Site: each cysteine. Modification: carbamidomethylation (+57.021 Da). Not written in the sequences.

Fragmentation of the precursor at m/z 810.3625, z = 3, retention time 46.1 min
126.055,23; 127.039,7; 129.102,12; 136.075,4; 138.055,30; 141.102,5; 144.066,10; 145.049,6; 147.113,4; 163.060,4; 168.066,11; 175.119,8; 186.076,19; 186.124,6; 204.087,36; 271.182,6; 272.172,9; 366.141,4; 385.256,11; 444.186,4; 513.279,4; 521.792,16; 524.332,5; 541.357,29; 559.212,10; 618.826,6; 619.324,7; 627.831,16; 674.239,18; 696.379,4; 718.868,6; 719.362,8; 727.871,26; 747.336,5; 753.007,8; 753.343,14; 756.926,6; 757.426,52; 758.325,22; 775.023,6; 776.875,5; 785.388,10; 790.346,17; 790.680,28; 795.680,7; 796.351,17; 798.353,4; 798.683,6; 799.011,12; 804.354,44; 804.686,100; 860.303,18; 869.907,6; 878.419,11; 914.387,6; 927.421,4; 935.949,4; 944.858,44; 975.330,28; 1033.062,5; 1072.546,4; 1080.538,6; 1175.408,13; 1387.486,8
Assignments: y1 175.12 | y4^2 271.18 | y2 272.17 | b4 444.19 | y8-NH3^2 513.28 | y8^2 521.79 | y4-NH3 524.33 | y4 541.36 | b5 559.21 | y10-H2O^2 618.83 | y10-NH3^2 619.32 | y10^2 627.83 | b6 674.24 | y12-H2O^2 718.87 | y12-NH3^2 719.36 | y12^2 727.87 | y19^3 753.01 | y19^3 13C 753.34 | y6 757.43 | y13-NH3^2 776.88 | y13^2 785.39 | parent-H2O^3 804.35 | parent-NH3^3 804.69 | b8 860.30 | y15-NH3^2 869.91 | y15^2 878.42 | y16-NH3^2 927.42 | b17^2 944.86 | b9 975.33 | b11 1175.41 | b13 1387.49
Peptide: GDRDDDADDAEPDRETDIRPR (prob. 0.99)
Formula: C94H149N33O43; Monoisotopic mass: 2428.0487 Da; Mass error: +7.0 ppm; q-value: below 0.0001; Precursor neutral mass: 2428.066 Da; Order not fixed by the main ion series: G1-D2, R3-D4, A7-D8, A10-E11, P12-D13, R14-E15, T16-D17, I18-R19

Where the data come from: The sample under study is from Bombyx mori. Conditions of this sample: extract: HILIC glycopeptide enrichment, trypsin in-solution digest. Protease: trypsin. Acquisition: HCD on Q Exactive HF.